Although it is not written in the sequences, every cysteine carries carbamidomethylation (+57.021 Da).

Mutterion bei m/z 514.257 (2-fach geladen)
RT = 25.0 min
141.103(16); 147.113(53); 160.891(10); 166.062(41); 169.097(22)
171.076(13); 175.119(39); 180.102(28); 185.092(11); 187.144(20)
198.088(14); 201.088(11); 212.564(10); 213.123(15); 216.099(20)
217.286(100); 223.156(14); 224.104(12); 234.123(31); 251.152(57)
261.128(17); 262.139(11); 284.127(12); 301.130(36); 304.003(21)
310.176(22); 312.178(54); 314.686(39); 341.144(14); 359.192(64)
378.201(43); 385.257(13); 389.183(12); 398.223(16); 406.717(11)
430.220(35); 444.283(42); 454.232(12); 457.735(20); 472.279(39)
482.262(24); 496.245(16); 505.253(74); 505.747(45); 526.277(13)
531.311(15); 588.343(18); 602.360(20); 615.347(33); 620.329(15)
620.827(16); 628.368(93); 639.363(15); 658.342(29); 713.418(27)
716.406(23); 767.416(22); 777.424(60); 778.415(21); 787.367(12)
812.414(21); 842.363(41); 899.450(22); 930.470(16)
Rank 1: QSGPGELPDK
ID confidence: almost certain
Alternatives: none found
Chemical formula: C43H70N12O17; Theoretical neutral mass: 1026.4982 Da; Explained intensity: 27%; Backbone bonds with an ion: 8 of 9; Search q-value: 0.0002; Source protein: Protocadherin alpha subfamily C, 2 (PCDHA13, F1MKC3); Protein positions: 878-887; Taxon: Bos taurus
Peak identities:
141.103(16) = ?; 147.113(53) = y1; 160.891(10) = ?; 166.062(41) = ?; 169.097(22) = ?
171.076(13) = ?; 175.119(39) = ?; 180.102(28) = ?; 185.092(11) = ?; 187.144(20) = ?
198.088(14) = b2-H2O; 201.088(11) = ?; 212.564(10) = ?; 213.123(15) = ?; 216.099(20) = b2
217.286(100) = ?; 223.156(14) = ?; 224.104(12) = ?; 234.123(31) = ?; 251.152(57) = ?
261.128(17) = ?; 262.139(11) = y2; 284.127(12) = internal-PGE; 301.130(36) = ?; 304.003(21) = ?
310.176(22) = ?; 312.178(54) = ?; 314.686(39) = ?; 341.144(14) = internal-GPGE; 359.192(64) = y3
378.201(43) = y7²⁺; 385.257(13) = ?; 389.183(12) = ?; 398.223(16) = ?; 406.717(11) = y8²⁺
430.220(35) = ?; 444.283(42) = ?; 454.232(12) = ?; 457.735(20) = ?; 472.279(39) = y4
482.262(24) = ?; 496.245(16) = ?; 505.253(74) = p-H2O²⁺; 505.747(45) = p-NH3²⁺; 526.277(13) = ?
531.311(15) = ?; 588.343(18) = ?; 602.360(20) = ?; 615.347(33) = ?; 620.329(15) = ?
620.827(16) = ?; 628.368(93) = ?; 639.363(15) = ?; 658.342(29) = y6; 713.418(27) = ?
716.406(23) = ?; 767.416(22) = ?; 777.424(60) = ?; 778.415(21) = ?; 787.367(12) = ?
812.414(21) = y8; 842.363(41) = ?; 899.450(22) = y9; 930.470(16) = ?

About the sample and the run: organism=Bos taurus. The sample: material: hypothalamic arcuate nucleus. The protease here was trypsin. The instrument in this experiment was Q Exactive HF; ions were fragmented by HCD.